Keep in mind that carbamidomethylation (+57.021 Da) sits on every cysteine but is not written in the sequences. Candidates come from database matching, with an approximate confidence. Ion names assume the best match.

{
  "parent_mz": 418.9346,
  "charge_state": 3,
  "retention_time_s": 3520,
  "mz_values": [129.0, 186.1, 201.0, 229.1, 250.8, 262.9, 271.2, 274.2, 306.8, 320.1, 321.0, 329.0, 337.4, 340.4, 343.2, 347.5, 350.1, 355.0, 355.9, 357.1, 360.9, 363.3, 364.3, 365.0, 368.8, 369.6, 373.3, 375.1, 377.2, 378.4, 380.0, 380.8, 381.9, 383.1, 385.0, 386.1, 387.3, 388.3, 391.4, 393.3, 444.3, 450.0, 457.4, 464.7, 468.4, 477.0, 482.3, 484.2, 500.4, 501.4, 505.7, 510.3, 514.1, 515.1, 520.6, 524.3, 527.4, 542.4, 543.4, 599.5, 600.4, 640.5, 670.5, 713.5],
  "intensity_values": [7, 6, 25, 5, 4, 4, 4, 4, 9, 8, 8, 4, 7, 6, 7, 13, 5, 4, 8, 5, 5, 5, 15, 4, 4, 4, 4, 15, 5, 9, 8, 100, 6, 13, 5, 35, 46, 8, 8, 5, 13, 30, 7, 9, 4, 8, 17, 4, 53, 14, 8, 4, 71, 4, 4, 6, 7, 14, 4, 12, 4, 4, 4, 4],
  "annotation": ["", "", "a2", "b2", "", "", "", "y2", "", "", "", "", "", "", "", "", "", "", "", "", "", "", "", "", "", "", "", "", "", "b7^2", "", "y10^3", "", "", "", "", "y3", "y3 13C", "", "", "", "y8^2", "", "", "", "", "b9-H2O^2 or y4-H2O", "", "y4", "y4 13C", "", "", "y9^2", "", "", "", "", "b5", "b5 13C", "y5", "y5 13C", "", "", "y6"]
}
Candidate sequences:
1) DLKGKNVLIRV (confident)
Precursor error: +0.0 ppm
Intensity explained: 56%
Backbone bonds with an ion: 8 of 10
Residues whose order the peaks leave open: G4-K5, R10-V11

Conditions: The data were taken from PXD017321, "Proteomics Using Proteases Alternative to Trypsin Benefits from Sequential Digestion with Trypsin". Origin (species): Schizosaccharomyces pombe OY26. Sample conditions: strain: oy26; material: whole cell lysate; extract: in-gel digest with AspN. Digestion of the proteins employed Asp-N. Which instrument and fragmentation? LTQ Orbitrap Elite and CID. MS2 resolution: low (0.5 m/z tolerance).